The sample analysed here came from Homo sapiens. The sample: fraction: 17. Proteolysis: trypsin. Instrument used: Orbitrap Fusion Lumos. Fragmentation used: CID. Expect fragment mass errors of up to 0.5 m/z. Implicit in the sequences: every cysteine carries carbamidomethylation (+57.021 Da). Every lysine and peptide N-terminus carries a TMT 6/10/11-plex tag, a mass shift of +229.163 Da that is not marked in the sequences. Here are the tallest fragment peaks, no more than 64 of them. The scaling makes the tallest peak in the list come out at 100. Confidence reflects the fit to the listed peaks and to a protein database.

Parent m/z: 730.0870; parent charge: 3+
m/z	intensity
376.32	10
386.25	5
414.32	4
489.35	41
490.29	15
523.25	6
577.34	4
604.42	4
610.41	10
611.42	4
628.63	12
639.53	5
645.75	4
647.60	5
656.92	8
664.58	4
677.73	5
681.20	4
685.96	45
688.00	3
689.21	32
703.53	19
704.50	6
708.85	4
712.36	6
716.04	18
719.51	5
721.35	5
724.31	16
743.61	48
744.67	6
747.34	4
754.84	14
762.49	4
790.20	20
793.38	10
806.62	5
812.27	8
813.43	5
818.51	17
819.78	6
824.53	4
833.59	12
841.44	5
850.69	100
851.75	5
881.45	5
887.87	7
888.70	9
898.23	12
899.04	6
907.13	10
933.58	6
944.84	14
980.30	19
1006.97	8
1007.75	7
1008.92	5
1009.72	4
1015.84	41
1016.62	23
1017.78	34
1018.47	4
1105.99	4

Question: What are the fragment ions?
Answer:
ion	m/z
y(1) +K	376.32
y(2) +L	489.35
y(3) +D	604.42
y(4) +V	703.53
y(5) +D	818.51
y(6) +D	933.58
y(8) 2+ +FK	719.51
y(10) 2+ +SS	806.62
y(12) 2+ +IY	944.84
b(2) +AI	414.32
b(3) +Y	577.34
b(7) 2+	628.63
b(8) 2+ +D	685.96
b(9) 2+ +D	743.61
b(10) 2+ +V	793.38
b(11) 2+ +D	850.69
b(12) 2+ +L	907.13
b(12)-H2O 2+	898.23
a(2)	386.25
precursor-H2O 3+	724.31
y(2) isotope	490.29
y(4) isotope	704.50

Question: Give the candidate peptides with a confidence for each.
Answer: AIYSSFKDDVDLK
Probability correct: 99%

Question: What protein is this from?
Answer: Kin of IRRE-like protein 1 (KIRREL1, Q96J84), residues 570 to 582.